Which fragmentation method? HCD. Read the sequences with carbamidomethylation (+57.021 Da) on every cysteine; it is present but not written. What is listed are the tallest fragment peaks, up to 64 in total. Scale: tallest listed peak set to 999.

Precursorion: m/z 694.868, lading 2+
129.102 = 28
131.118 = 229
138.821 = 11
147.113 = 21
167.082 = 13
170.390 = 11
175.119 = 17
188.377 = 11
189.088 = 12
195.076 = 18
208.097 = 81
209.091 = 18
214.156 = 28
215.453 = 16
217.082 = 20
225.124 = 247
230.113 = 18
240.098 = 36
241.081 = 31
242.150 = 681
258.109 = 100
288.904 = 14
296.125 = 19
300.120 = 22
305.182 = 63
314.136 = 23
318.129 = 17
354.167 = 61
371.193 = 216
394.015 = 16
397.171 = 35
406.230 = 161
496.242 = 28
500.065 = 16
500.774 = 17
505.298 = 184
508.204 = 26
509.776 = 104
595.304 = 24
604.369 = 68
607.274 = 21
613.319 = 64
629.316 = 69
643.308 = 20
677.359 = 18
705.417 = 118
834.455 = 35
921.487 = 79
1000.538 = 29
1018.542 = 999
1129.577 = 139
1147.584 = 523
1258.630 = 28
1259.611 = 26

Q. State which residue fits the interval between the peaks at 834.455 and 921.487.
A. For a gap of 87.032, the match is serine (S), with residue mass 87.032.

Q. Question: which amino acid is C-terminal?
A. Lysine, written K.

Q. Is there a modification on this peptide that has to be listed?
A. Yes - deamidation on Q3.

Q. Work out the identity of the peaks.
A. 147.113: y1 +K; 305.182: y3 +SA; 406.230: y4 +T; 505.298: y5 +V; 604.369: y6 +V; 705.417: y7 +T; 834.455: y8 +E; 921.487: y9 +S; 1018.542: y10 +P; 509.776: y10++; 1147.584: y11 +Q[Deamidated]; 242.150: b2 +LQ; 371.193: b3 +Q[Deamidated]; 129.102: y1-H2O; 1000.538: y10-H2O; 500.774: y10-H2O++; 1129.577: y11-H2O; 629.316: y12-H2O++; 225.124: b2-NH3; 354.167: b3-NH3; 214.156: a2; 189.088: int. TS; 217.082: int. SE; 230.113: int. QQ[Deamidated]-CO; 258.109: int. QQ[Deamidated]; 296.125: int. Q[Deamidated]PS-H2O; 300.120: int. SET-H2O; 314.136: int. Q[Deamidated]PS; 318.129: int. SET; 613.319: int. PSETVV

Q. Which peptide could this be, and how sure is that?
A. LQQ[Deamidated]PSETVVTSAK
Confidence in the match: 0.99

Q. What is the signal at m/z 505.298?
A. That peak, m/z 505.298, is y5: the last 5 residues (VTSAK), charge 1+.